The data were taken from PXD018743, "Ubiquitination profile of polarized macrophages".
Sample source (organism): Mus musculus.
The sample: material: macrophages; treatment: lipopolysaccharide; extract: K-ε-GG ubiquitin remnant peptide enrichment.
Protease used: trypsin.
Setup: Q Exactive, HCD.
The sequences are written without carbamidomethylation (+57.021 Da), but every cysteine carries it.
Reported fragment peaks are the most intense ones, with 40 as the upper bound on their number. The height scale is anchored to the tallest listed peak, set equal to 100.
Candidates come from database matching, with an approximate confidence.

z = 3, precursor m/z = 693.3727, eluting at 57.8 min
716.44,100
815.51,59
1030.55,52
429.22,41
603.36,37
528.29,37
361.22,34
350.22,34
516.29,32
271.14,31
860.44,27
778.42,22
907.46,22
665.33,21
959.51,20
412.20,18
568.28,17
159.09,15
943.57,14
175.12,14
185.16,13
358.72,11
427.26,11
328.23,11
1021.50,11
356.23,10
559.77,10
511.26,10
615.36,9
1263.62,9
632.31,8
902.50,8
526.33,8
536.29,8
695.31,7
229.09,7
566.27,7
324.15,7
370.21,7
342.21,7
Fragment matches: [(175.12, "y1"), (361.22, "y3"), (603.36, "y4"), (716.44, "y5"), (358.72, "y5++"), (815.51, "y6"), (943.57, "y7"), (350.22, "b3"), (536.29, "b4"), (665.33, "b5"), (778.42, "b6"), (907.46, "b7"), (1021.50, "b8"), (511.26, "b8++"), (568.28, "b9++"), (1263.62, "b10"), (632.31, "b10++"), (559.77, "b9-NH3++"), (185.16, "a2"), (229.09, "internal-NN"), (324.15, "internal-HW"), (328.23, "internal-LK(gg)-CO"), (356.23, "internal-LK(gg)"), (566.27, "internal-IHWE"), (159.09, "Imm-W")]
ID: VIHWELENNQVLK(gg)SVR, probability 99%
Mods: a diglycine remnant of ubiquitin on K13; Elemental formula: C92H148N28O27; Error: -5.1 ppm; Explained intensity: 62%; Cleavages seen: 12 of 15; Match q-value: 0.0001; Neutral mass: 2077.096 Da; Order not shown by the fragments: V1-H3, S14-V15